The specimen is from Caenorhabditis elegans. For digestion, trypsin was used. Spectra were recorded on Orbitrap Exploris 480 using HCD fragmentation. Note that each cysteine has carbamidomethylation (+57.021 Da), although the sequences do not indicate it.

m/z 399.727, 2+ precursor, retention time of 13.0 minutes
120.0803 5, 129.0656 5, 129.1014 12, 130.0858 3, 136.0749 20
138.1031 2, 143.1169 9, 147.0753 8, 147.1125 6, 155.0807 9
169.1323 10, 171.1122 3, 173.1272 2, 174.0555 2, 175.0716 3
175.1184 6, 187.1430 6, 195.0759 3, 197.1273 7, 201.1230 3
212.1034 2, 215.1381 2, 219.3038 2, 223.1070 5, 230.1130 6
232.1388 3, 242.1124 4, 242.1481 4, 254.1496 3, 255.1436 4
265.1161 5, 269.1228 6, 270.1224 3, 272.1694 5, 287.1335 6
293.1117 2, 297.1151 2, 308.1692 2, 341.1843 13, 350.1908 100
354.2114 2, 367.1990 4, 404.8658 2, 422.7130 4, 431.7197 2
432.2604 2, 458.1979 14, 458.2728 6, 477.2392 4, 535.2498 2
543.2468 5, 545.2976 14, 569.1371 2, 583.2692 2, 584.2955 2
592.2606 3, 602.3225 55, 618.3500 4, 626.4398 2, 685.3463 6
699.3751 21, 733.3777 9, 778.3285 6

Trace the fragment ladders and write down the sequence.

A neutral mass of 797.439 Da follows from the precursor at m/z 399.727 with charge 2+.

y series from the C-terminal end, starting value H2O + H+ (19.018):
y1 175.1184: +156.1006 = R
y2 272.1694: +97.0510 = P
y4 458.2728: +186.1034 = maybe S + V; order not shown
y5 545.2976: +87.0248 = S
y6 602.3225: +57.0249 = G
y7 699.3751: +97.0526 = P
MH+ minus the last y ion: 99.07 = V

b ladder (N-terminus first), start = proton (1.007):
b2 197.1273: +196.1200 = maybe P + V; order not shown
b3 254.1496: +57.0223 = G
b4 341.1843: +87.0347 = S

From these steps alone: VPGS[gap 186.1034]PR.

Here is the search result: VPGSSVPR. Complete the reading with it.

Gap 186.1034 -> SV (186.100)
Calculated mass 797.440 Da; observed 797.439 Da.

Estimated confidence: confident, 99%
Peak annotations:
y1 175.1184
y2 272.1694
y4 458.2728
y5 545.2976
y6 602.3225
y7 699.3751
y7++ 350.1908
b2 197.1273
b3 254.1496
b4 341.1843
y2-NH3 255.1436
y3-NH3 354.2114
a2 169.1323
int SS-CO 147.0753
int PG 155.0807
int SS 175.0716
int PGS 242.1124